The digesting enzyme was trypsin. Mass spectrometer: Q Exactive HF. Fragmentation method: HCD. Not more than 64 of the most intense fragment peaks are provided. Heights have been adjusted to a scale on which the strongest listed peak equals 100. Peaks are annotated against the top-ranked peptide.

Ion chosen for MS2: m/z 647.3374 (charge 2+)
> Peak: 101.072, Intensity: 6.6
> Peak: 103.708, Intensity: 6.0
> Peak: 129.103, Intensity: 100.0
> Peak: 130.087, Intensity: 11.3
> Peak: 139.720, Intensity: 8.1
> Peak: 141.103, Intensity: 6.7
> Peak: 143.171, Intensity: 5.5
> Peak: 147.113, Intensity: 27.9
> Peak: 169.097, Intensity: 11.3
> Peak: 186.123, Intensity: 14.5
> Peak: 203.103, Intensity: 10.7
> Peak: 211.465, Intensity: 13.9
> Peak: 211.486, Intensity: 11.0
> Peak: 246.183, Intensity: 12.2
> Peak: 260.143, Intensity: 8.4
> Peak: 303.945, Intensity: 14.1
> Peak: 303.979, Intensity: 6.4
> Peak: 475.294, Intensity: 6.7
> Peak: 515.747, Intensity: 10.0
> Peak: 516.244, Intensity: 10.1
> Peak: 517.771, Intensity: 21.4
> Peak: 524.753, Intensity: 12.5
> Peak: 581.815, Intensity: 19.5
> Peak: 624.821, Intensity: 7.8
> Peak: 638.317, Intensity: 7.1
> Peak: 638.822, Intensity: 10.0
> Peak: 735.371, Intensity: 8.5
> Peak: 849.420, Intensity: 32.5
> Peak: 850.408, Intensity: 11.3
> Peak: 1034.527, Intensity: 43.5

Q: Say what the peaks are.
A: y1 (147.11); y2 (246.18); y4 (475.29); y6 (735.37); y7 (849.42); y8 (1034.53); y8²⁺ (517.77); y9²⁺ (581.82); b2 (260.14); b8²⁺ (524.75); y1-H2O (129.10); y1-NH3 (130.09); b8-H2O²⁺ (515.75); b8-NH3²⁺ (516.24); precursor-NH3²⁺ (638.82); Q immonium (101.07)

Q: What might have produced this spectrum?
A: MKK(+57.02)NMEQTVK (prob. 90%)

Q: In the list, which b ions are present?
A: b2 and b8.

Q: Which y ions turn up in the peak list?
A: y1, y2, y4, y6, y7, y8 and y9.

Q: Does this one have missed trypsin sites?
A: 1: after K2.

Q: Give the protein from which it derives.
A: Myosin-2 (Myh2, G3UW82), residues 1789 to 1798 (shared; other genes: 3).